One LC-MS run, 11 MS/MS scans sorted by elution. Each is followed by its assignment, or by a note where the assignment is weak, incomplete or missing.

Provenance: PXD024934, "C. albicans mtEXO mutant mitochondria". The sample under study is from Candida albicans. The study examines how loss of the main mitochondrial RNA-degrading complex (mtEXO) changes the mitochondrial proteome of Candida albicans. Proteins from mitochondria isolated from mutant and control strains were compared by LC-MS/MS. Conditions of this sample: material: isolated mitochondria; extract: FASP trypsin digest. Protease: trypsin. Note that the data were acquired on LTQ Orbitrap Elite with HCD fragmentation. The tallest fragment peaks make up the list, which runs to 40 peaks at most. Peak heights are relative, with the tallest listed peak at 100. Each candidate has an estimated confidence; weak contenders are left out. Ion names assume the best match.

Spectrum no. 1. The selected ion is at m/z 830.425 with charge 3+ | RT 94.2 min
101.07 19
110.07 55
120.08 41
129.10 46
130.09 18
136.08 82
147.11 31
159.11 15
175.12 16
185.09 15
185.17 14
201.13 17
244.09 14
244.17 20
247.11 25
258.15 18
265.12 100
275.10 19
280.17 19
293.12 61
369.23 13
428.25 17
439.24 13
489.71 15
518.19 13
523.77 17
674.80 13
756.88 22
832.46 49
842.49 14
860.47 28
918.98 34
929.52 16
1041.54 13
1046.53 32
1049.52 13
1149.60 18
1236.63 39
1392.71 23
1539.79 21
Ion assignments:
147.11: y(1) +K
244.17: y(2) +P
428.25: y(4) +PS
929.52: y(10)
1149.60: y(12) +GY
1236.63: y(13) +S
1392.71: y(15) +GV
1539.79: y(16) +F
918.98: y(19) 2+ +PSI
1041.54: y(22) 2+ +SGT
293.12: b(2) +EY
129.10: y(1)-H2O
130.09: y(1)-NH3
275.10: b(2)-H2O
265.12: a(2)
185.09: PS internal
201.13: IS internal
258.15: ISG internal
120.08: immonium F
136.08: immonium Y
Assignment: EYISGTPSIFGVSGYSGAGTKPSPK via the M+2 peak 99%
Modifications: none; Order taken from the database: E1-Y2, S4-T6, P7-I9, G11-V12, G14-Y15, S16-K21, P22-S23

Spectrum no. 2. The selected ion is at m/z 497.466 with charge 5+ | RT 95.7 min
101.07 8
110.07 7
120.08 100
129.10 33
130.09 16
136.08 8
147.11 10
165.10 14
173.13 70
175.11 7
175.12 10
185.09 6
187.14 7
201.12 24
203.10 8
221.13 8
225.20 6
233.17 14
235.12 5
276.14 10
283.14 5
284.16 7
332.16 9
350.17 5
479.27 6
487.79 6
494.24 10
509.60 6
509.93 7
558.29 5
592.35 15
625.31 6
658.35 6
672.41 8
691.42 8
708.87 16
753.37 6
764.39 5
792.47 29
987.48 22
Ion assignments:
175.12: y(1) +R
625.31: y(5)
753.37: y(6) +Q
987.48: y(8) +PH
494.24: y(8) 2+
558.29: y(9) 2+ +K
658.35: y(11) 2+ +SL
708.87: y(12) 2+ +T
203.10: b(2) +TT
350.17: b(3) +F
764.39: y(13)-NH3 2+
185.09: b(2)-H2O
332.16: b(3)-H2O
175.11: a(2)
173.13: SL-CO internal
201.12: SL internal
235.12: PH internal
276.14: FQ internal
101.07: immonium Q
110.07: immonium H
120.08: immonium F
Assignment: TTFINTLFQTSLKPHQEPSHR via the M+1 peak 90%
Modifications: none; From protein: Septin (CDC12, A0A1D8PCY5); Order taken from the database: I4-Q9, S11-L12, P14-H15, E17-H20

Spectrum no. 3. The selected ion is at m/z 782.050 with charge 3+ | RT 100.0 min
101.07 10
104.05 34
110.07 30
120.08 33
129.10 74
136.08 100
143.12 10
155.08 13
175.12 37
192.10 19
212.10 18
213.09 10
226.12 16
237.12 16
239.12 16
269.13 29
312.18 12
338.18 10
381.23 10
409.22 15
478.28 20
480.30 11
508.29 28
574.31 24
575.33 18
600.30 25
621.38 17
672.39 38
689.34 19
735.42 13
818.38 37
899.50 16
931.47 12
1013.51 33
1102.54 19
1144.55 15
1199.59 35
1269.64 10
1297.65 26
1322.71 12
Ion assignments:
175.12: y(1) +R
312.18: y(2) +H
574.31: y(4) +YV
689.34: y(5) +D
818.38: y(6) +E
931.47: y(7) +I
1102.54: y(9) +GN
1199.59: y(10) +P
600.30: y(10) 2+
409.22: b(4)
508.29: b(5) +V
621.38: b(6) +I
735.42: b(7) +N
1013.51: b(9) +YD
1144.55: b(10) +M
143.12: a(2)
381.23: a(4)
480.30: a(5)
155.08: PG internal
239.12: TH internal
269.13: PGN internal
338.18: THV internal
104.05: immonium M
110.07: immonium H
136.08: immonium Y
Assignment: GITHVINYDMPGNIEDYVHR via the M+1 peak 99%
Modifications: none; From protein: ATP-dependent RNA helicase DBP2 (DBP2, Q59LU0); Order taken from the database: G1-H4, Y8-D9, G12-N13, Y17-V18

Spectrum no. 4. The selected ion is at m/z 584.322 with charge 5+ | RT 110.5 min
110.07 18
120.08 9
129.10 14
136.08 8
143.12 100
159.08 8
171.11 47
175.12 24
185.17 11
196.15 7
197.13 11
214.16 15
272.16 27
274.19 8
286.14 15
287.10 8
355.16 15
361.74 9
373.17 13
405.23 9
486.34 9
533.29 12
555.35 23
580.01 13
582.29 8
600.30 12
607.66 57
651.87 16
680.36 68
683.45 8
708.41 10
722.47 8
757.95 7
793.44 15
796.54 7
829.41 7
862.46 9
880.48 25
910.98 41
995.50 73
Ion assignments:
175.12: y(1) +R
274.19: y(2) +V
486.34: y(4) +VL
722.47: y(6) +HV
361.74: y(6) 2+
862.46: y(15) 2+
910.98: y(16) 2+ +P
607.66: y(16) 3+
600.30: b(6)
197.13: b(2)-H2O
582.29: b(6)-H2O
272.16: ISA internal
287.10: N[Deamidated]GN internal
110.07: immonium H
Assignment: LTN[Deamidated]GNVISALIPGEGHNLQEHHVVLVR 65%; alternatively LTNGN[Deamidated]VISALIPGEGHNLQEHHVVLVR 20%
From protein: Mitochondrial 37S ribosomal protein MRPS12 (CAALFM_C106070WA, Q5AA46)

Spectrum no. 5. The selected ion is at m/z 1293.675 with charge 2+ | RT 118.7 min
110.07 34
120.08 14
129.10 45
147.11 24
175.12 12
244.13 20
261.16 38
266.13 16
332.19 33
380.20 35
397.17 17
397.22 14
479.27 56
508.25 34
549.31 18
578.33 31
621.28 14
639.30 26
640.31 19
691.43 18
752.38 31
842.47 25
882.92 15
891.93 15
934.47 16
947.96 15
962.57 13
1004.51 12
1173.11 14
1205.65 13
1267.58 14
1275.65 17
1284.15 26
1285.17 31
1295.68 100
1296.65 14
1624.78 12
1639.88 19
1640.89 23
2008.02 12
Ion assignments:
147.11: y(1) +K
261.16: y(2) +N
332.19: y(3) +A
479.27: y(4) +F
578.33: y(5) +V
962.57: y(9)
1205.65: y(11) +QD
380.20: b(3) +ELH
508.25: b(4) +Q
639.30: b(5) +M
752.38: b(6) +L
2008.02: b(17)
1004.51: b(17) 2+
129.10: y(1)-H2O
244.13: y(2)-NH3
621.28: b(5)-H2O
266.13: HQ internal
397.17: HQM internal
110.07: immonium H
120.08: immonium F
Assignment: ELHQMLKEEELQDSALLVFANK via the M+1 peak 99%
Modifications: none; From protein: Arf family GTPase (ARL1, Q5AMP3); Order taken from the database: E1-H3, K7-L11, Q12-D13, S14-L17

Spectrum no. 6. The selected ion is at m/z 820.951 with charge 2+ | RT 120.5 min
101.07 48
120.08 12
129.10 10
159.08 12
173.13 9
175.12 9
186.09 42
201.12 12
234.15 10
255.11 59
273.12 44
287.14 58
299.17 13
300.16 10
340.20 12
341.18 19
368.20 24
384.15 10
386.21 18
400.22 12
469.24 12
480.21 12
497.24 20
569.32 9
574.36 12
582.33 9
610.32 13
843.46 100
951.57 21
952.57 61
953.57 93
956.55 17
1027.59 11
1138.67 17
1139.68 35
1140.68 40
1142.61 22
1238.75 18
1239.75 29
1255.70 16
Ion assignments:
234.15: y(2) +SK
574.36: y(5) +NLL
843.46: y(8) +PGN[Deamidated]
956.55: y(9) +L
1027.59: y(10) +A
1142.61: y(11) +D
1255.70: y(12) +I
186.09: b(2) +AN
273.12: b(3) +S
386.21: b(4) +I
129.10: y(1)-H2O
255.11: b(3)-H2O
368.20: b(4)-H2O
300.16: IDA internal
384.15: PGN[Deamidated]N internal
497.24: PGN[Deamidated]NL internal
610.32: PGN[Deamidated]NLL internal
Assignment: ANSIIDALPGN[Deamidated]NLLSK 90%; alternatively ANSIIDALPGNN[Deamidated]LLSK 5%
Modifications: deamidation on N11; From protein: ATP synthase subunit 4 (ATP4, Q59ZE0); Order taken from the database: A1-N2, P9-N11, N12-L14, S15-K16

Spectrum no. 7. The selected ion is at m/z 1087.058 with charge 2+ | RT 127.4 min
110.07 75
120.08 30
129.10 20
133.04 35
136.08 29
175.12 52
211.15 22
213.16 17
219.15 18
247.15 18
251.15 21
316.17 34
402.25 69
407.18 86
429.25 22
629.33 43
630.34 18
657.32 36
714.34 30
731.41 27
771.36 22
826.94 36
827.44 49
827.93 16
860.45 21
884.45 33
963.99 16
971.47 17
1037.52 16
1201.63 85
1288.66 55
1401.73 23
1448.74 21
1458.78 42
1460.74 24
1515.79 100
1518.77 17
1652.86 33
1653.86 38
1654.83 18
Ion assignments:
175.12: y(1) +R
402.25: y(3) +QV
731.41: y(6) +TID
860.45: y(7) +E
1201.63: y(10) +PMI
1288.66: y(11) +S
1458.78: y(13) +GL
1515.79: y(14) +G
1652.86: y(15) +H
826.94: y(15) 2+
247.15: b(2) +VF
407.18: b(3) +C[Carbamidomethyl]
657.32: b(5) +LH
714.34: b(6) +G
771.36: b(7) +G
884.45: b(8) +L
971.47: b(9) +S
219.15: a(2)
629.33: a(5)
251.15: LH internal
110.07: immonium H
120.08: immonium F
133.04: immonium C(cam)
827.44: y(15) 2+ isotope
1653.86: y(15) isotope
Assignment: VFC[Carbamidomethyl]LHGGLSPMIETIDQVR via the M+1 peak 99%
Modifications: carbamidomethylation on C3; From protein: Serine/threonine-protein phosphatase (PPH21, A0A1D8PJ80); Order taken from the database: V1-F2, P10-I12, T14-D16, Q17-V18

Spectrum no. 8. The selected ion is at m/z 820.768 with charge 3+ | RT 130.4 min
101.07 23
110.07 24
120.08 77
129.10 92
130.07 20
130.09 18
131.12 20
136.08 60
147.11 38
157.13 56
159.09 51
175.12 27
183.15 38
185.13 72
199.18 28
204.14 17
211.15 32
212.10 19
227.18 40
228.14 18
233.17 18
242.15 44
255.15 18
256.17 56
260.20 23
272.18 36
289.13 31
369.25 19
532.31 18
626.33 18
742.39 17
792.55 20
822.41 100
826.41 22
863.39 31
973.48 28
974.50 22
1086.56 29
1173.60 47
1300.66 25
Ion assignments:
147.11: y(1) +K
260.20: y(2) +L
626.33: y(5) +HND
826.41: y(7) +AE
973.48: y(8) +F
1086.56: y(9) +L
1173.60: y(10) +S
242.15: b(2) +IQ
129.10: y(1)-H2O
130.09: y(1)-NH3
101.07: immonium Q
110.07: immonium H
120.08: immonium F
Assignment: IQC[Carbamidomethyl]KPIFSNVVSLFAEHNDLK via the M+1 peak 85%
Modifications: carbamidomethylation on C3; From protein: Eukaryotic translation initiation factor 2 subunit gamma (GCD11, Q5AGF6); Order taken from the database: I1-Q2, C3-V11, A15-E16, H17-D19

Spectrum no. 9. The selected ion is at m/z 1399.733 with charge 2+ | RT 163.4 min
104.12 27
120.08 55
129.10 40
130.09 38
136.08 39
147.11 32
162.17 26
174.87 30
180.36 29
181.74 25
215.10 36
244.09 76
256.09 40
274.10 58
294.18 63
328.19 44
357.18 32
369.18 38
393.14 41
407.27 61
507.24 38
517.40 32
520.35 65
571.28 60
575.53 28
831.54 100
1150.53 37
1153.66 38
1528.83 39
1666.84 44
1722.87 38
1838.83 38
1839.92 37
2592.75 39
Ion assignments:
147.11: y(1) +K
294.18: y(2) +F
407.27: y(3) +L
520.35: y(4) +I
831.54: y(7) +PTL
1528.83: y(13)
328.19: b(3) +IDV
571.28: b(5) +DQ
129.10: y(1)-H2O
130.09: y(1)-NH3
1839.92: y(16)-NH3
215.10: DV internal
244.09: DQ internal
357.18: DQL internal
120.08: immonium F
136.08: immonium Y
Assignment: IDVDQLGSLAQEYNVSSM[Oxidation]PTLILFK via the M+1 peak 90%
Modifications: oxidation on M18; From protein: Thioredoxin (TRX1, A0A1D8PU69); Order taken from the database: I1-V3, D4-Q5, L6-E12, Y13-M18, P19-L21

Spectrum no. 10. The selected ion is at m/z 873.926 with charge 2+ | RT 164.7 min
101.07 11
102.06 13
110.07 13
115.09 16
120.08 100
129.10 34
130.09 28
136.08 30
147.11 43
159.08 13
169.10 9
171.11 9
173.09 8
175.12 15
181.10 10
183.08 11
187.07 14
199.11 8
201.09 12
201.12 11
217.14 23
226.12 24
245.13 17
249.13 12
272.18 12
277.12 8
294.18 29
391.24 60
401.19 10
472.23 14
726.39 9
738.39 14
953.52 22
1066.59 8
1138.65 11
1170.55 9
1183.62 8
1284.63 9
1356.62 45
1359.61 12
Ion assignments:
147.11: y(1) +K
294.18: y(2) +F
391.24: y(3) +P
953.52: y(9)
1066.59: y(10) +I
187.07: b(2) +GE
1356.62: b(13)
129.10: y(1)-H2O
130.09: y(1)-NH3
159.08: a(2)
171.11: GI internal
217.14: PF-CO internal
245.13: PF internal
249.13: FT internal
277.12: EF internal
102.06: immonium E
120.08: immonium F
Assignment: GEFTDMIAAGIIDPFK with a sodium ion in place of a proton (+21.982 Da) (unlocalised) 40%

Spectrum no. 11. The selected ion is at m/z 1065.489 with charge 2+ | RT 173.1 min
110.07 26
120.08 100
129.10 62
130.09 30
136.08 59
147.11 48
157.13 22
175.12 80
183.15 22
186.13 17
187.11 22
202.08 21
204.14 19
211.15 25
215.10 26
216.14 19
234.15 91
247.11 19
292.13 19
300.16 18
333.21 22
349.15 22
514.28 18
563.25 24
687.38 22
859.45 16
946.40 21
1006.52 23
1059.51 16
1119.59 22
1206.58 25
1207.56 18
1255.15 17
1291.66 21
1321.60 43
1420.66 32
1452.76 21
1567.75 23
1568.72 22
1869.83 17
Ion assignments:
147.11: y(1) +K
234.15: y(2) +S
333.21: y(3) +V
1321.60: y(13)
1420.66: y(14) +V
1567.75: y(15) +F
215.10: b(2) +VD
563.25: b(5) +SNF
946.40: b(8) +FVD[Cation:Na]
129.10: y(1)-H2O
130.09: y(1)-NH3
216.14: y(2)-H2O
187.11: a(2)
202.08: SN internal
349.15: SNF internal
120.08: immonium F
Assignment: VDSNFFVDFMMGGVSAAVSK with a sodium ion in place of a proton (+21.982 Da) (unlocalised) 40%